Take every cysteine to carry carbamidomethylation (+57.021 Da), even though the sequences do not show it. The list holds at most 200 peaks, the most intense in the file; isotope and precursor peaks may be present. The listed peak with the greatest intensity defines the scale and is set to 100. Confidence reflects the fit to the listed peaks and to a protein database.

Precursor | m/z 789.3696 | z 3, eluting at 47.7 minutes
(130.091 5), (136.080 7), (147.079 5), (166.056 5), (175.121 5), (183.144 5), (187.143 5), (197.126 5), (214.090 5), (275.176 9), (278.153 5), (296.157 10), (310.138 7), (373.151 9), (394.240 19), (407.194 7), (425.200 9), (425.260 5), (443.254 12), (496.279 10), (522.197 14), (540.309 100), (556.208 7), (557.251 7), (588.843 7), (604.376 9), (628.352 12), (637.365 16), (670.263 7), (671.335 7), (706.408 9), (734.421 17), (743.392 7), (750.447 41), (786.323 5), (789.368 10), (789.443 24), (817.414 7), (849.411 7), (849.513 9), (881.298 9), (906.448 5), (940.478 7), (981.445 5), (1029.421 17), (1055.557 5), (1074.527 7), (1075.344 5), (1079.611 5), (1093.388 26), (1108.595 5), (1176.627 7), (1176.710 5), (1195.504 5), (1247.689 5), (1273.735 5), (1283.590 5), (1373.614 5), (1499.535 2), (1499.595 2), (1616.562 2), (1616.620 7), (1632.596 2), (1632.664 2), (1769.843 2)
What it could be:
  DM(ox)KMDDEPDPPTEVPLPPAKQ: favoured, 65%
  DMKM(ox)DDEPDPPTEVPLPPAKQ: outside chance, 35%
Positional isomers that this scan does not fully resolve.
Observed mass: 2365.087 Da
Peak annotations (top candidate):
540.309 y5
750.447 y7
1093.388 b9
637.365 y12^2
522.197 b4
443.254 y4
628.352 y12-H2O^2
296.157 internal PPT
789.368 prec^3
275.176 y2
373.151 b3-H2O
425.200 internal PPTE
604.376 internal PLPPAK
849.513 y8
881.298 b7
310.138 internal PDP
407.194 internal PDPP
588.843 y11^2
1616.620 b14
743.392 y14^2
425.260 y8^2
147.079 y1
197.126 internal VP
1079.611 y10
1273.735 y12
1499.595 b13-H2O

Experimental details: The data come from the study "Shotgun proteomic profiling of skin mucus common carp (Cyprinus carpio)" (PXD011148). The sample was taken from Cyprinus carpio. Sample details: material: skin mucus; treatment: Ichthyophthirius multifiliis exposure by cohabitation; time: 1 day post-exposure; group: exposed 1 day. Protease used: trypsin. The mass spectrometer was TripleTOF 5600.